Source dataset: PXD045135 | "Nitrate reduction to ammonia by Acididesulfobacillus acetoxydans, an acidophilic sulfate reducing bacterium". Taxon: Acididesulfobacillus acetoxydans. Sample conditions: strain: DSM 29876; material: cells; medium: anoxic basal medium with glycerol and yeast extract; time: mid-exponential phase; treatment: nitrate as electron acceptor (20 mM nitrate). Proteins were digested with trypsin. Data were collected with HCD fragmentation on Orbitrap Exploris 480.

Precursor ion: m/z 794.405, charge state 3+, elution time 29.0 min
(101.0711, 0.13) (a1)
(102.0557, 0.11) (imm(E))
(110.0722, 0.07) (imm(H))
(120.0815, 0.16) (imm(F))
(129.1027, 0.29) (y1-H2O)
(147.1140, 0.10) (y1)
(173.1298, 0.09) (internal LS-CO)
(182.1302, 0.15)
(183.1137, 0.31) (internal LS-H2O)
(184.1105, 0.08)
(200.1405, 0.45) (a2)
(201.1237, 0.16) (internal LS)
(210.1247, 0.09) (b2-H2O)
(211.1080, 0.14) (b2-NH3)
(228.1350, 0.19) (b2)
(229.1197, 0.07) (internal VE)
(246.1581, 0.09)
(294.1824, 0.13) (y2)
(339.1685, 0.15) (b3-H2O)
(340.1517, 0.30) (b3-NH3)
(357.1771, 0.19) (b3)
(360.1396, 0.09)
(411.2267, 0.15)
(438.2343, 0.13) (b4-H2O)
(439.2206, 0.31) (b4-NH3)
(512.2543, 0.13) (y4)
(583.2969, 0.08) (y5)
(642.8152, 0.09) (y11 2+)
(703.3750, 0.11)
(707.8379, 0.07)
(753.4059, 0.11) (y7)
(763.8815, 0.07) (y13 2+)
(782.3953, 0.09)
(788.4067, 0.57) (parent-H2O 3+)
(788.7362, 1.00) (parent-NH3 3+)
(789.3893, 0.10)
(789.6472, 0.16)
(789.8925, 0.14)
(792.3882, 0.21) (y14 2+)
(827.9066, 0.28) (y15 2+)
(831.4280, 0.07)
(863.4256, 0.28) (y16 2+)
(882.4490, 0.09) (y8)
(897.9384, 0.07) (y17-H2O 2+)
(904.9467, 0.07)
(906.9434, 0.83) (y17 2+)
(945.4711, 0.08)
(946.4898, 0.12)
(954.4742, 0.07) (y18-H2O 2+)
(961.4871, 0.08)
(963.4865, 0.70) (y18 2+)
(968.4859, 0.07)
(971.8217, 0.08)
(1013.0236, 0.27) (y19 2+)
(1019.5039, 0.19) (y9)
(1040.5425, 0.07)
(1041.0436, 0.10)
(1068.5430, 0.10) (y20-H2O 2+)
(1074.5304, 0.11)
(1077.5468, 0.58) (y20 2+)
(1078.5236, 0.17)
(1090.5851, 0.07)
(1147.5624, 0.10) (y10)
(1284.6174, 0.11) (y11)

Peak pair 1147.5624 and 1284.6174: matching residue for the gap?
Taking the difference yields 137.0550, in agreement with histidine (H), residue mass 137.0589.

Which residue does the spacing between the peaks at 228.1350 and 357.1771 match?
With a residue mass of 129.0426, glutamate (E) matches the gap of 129.0421.

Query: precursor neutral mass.
Computed: 2380.193 Da. Method: (m/z − 1.00728) × 3.

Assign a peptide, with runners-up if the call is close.
QVEVLSAAGLEHQHEGLASMFK (99%)

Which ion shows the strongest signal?
The annotation at m/z 788.7362 is parent-NH3 3+, which stands for the whole peptide after loss of ammonia.

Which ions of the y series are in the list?
y1, y2, y4, y5, y7, y8, y9, y10, y11, y13, y14, y15, y16, y17, y18, y19 and y20.

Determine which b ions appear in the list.
b2 and b3.

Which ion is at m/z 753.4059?
The signal at m/z 753.4059 corresponds to y7, namely the last 7 residues (GLASMFK), charge 1+.